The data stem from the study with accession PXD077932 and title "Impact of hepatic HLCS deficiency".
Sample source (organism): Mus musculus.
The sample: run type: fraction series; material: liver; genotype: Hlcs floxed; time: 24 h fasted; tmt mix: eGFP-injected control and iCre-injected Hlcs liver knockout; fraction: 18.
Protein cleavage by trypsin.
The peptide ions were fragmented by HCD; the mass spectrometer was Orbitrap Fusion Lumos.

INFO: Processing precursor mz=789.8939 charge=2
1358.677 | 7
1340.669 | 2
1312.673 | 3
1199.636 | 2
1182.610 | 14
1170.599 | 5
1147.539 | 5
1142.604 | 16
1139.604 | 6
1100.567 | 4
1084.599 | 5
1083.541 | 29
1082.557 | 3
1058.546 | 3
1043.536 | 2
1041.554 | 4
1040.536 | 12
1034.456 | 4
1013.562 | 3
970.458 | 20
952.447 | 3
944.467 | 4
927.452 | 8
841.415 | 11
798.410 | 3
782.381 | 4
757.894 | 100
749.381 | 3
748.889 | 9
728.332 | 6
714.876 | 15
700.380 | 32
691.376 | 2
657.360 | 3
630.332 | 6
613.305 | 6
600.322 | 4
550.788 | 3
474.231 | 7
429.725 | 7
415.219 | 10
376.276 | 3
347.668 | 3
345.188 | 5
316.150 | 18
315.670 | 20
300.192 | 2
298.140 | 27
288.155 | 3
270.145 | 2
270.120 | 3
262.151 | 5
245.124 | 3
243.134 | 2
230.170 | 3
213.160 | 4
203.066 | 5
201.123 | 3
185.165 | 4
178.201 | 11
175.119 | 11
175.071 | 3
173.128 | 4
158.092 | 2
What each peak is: y(1) +R (175.119) | y(2) +S (262.151) | b(2) +DS (203.066) | b(3) +I (316.150) | b(4) +V (415.219) | b(9) (1041.554) | b(10) +E (1170.599) | y(1)-NH3 (158.092) | y(2)-NH3 (245.124) | y(3)-CH4SO (345.188) | y(4)-CH4SO (474.231) | y(5)-CH4SO (630.332) | y(8)-NH3 (1034.456) | y(9)-CH4SO (1100.567) | y(9)-NH3 (1147.539) | y(10)-CH4SO (1199.636) | b(3)-H2O (298.140) | b(12)-CH4SO (1340.669) | a(2) (175.071) | a(3) (288.155) | a(9) (1013.562) | a(10) (1142.604) | prec-CH4SO²⁺ (757.894)
Shortlist:
  DSIVLELDREM(ox)SR, probability 99%
Formula: C64H111N19O25S | Precursor mass error: +0.8 ppm | Intensity explained: 46% | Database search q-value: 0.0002 | Protein match: Coatomer subunit epsilon (Cope, O89079) | Residues: 98-110 | Protein's organism: Mus musculus | Neutral mass: 1577.773 Da | Order taken from the database: D1-S2, L5-R9